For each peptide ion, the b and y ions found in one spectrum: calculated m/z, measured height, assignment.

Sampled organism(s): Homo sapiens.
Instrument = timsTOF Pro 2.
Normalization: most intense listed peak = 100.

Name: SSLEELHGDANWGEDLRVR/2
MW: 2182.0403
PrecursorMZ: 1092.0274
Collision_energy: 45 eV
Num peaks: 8
543.373 100 y4+
546.241 39 b5+
658.399 92 y5+
796.384 59 b7+
844.464 53 y7+
968.432 75 b9+
1215.623 9 y10+
1339.591 38 b12+

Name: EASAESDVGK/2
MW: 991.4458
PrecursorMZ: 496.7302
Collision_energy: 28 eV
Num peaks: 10
204.134 44 y2+
303.203 60 y3+
418.230 7 y4+
488.199 37 b5+
505.262 91 y5+
634.304 100 y6+
690.258 39 b7+
705.341 59 y7+
792.373 59 y8+
863.411 37 y9+

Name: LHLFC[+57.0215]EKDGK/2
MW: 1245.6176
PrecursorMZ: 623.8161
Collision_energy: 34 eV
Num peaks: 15
251.150 78 b2+
319.161 22 y3+
364.234 75 b3+
447.256 17 y4+
511.303 20 b4+
576.299 15 y5+
671.333 15 b5+
736.329 20 y6+
800.376 25 b6+
883.398 79 y7+
928.471 16 b7+
996.482 100 y8+
1043.498 33 b8+
1100.519 9 b9+
1133.541 16 y9+

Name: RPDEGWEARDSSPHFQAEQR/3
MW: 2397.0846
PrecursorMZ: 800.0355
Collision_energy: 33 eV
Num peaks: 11
254.161 71 b2+
303.178 25 y2+
369.188 60 b3+
606.773 62 b10++
764.866 45 y13++
778.384 95 y6+
870.374 83 b7+
884.395 67 b15++
1012.496 79 y8+
1072.973 100 y18++
1121.499 51 y19++

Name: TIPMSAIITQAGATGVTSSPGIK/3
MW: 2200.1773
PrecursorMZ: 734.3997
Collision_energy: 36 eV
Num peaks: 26
312.192 51 b3+
317.218 17 y3+
414.271 39 y4+
473.764 48 y10++
501.303 58 y5+
573.312 27 y13++
588.335 50 y6+
601.301 15 b6+
689.383 100 y7+
714.385 42 b7+
744.407 20 y16++
788.451 73 y8+
827.470 58 b8+
845.473 37 y9+
928.517 33 b9+
945.504 32 y20++
946.520 48 y10+
994.030 66 y21++
1017.557 5 y11+
1056.576 26 b10+
1074.579 79 y12+
1145.616 30 y13+
1255.672 22 b13+
1273.675 13 y14+
1356.719 16 b14+
1374.722 6 y15+

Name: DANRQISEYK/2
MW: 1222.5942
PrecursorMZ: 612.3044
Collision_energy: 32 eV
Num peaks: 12
310.176 38 y2+
439.219 32 y3+
457.215 38 b4+
526.251 25 y4+
585.274 28 b5+
639.335 49 y5+
698.358 50 b6+
767.393 34 y6+
785.390 26 b7+
914.433 100 b8+
1037.537 20 y8+
1077.496 22 b9+

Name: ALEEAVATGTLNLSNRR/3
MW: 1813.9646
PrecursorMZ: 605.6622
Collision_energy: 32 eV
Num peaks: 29
314.171 15 b3+
323.193 1 y5++
331.220 7 y2+
380.215 16 y6++
436.757 4 y7++
443.214 14 b4+
445.263 6 y3+
487.281 10 y8++
514.251 9 b5+
515.791 24 y9++
532.295 8 y4+
566.315 35 y10++
601.834 99 y11++
613.319 6 b6+
645.379 2 y5+
651.368 61 y12++
684.356 4 b7+
686.886 66 y13++
751.408 73 y14++
759.422 11 y6+
785.404 10 b8+
815.929 100 y15++
872.471 8 y16++
872.506 11 y7+
973.554 3 y8+
1030.575 8 y9+
1131.623 2 y10+
1202.660 10 y11+
1301.728 6 y12+

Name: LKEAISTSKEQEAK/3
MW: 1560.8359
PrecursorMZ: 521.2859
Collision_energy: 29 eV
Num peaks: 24
218.150 18 y2+
242.186 26 b2+
347.193 33 y3+
366.698 40 y6++
371.229 15 b3+
372.219 25 b7++
410.214 37 y7++
442.266 37 b4+
460.738 26 y8++
475.251 25 y4+
504.254 27 y9++
555.350 24 b5+
560.796 28 y10++
596.314 23 y11++
604.294 18 y5+
660.836 46 y12++
672.854 35 b12++
724.883 74 y13++
732.389 54 y6+
819.421 52 y7+
920.468 18 y8+
1007.500 100 y9+
1120.584 17 y10+
1320.664 4 y12+

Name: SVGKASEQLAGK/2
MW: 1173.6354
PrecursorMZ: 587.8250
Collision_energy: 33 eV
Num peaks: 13
275.171 100 y3+
388.255 78 y4+
443.261 21 b5+
516.314 58 y5+
530.293 25 b6+
645.357 37 y6+
659.336 44 b7+
732.389 62 y7+
787.394 12 b8+
803.426 68 y8+
900.479 35 b9+
971.516 38 b10+
988.542 44 y10+

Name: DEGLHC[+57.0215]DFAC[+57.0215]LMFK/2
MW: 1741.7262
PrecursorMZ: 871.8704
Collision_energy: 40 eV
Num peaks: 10
425.222 70 y3+
552.241 65 b5+
698.336 60 y5+
769.374 49 y6+
827.299 76 b7+
916.442 100 y7+
1031.469 57 y8+
1205.435 81 b10+
1318.519 21 b11+
1449.560 12 b12+

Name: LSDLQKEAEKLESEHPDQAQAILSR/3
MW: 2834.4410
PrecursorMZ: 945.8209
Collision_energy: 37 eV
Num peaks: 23
316.150 62 b3+
429.234 100 b4+
488.319 33 y4+
549.799 34 y10++
557.293 22 b5+
682.849 73 y12++
685.388 66 b6+
687.415 62 y6+
726.365 33 y13++
758.452 24 y7+
790.887 92 y14++
847.429 61 y15++
869.436 95 b15++
886.510 8 y8+
911.476 47 y16++
975.476 80 b17++
1011.516 28 y18++
1014.510 41 b9+
1076.037 65 y19++
1098.590 87 y10+
1140.085 24 y20++
1174.572 82 b21++
1235.649 29 y11+

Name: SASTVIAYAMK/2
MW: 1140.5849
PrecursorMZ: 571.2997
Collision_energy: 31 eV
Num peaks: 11
278.153 78 y2+
347.156 40 b4+
349.190 44 y3+
446.225 27 b5+
512.254 36 y4+
559.309 29 b6+
583.291 48 y5+
696.375 100 y6+
795.443 88 y7+
896.491 51 y8+
983.523 47 y9+

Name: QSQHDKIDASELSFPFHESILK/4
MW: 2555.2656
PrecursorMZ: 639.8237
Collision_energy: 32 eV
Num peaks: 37
260.197 35 y2+
363.711 37 y6++
373.281 18 y3+
419.214 33 b7++
437.245 20 y7++
460.313 69 y4+
476.728 42 b8++
485.771 63 y8++
512.246 15 b9++
555.762 20 b10++
559.306 88 y9++
589.356 56 y5+
596.242 17 b5+
602.822 31 y10++
620.284 16 b11++
659.364 24 y11++
676.826 19 b12++
720.342 37 b13++
723.885 43 y12++
724.337 15 b6+
726.414 71 y6+
767.401 46 y13++
802.920 21 y14++
837.421 15 b7+
860.433 20 y15++
873.483 27 y7+
915.936 15 b16++
916.975 37 y16++
952.448 16 b8+
970.536 100 y8+
984.466 20 b17++
1023.485 12 b9+
1117.604 8 y9+
1204.636 5 y10+
1205.587 19 b21++
1239.560 12 b11+
1586.745 3 b14+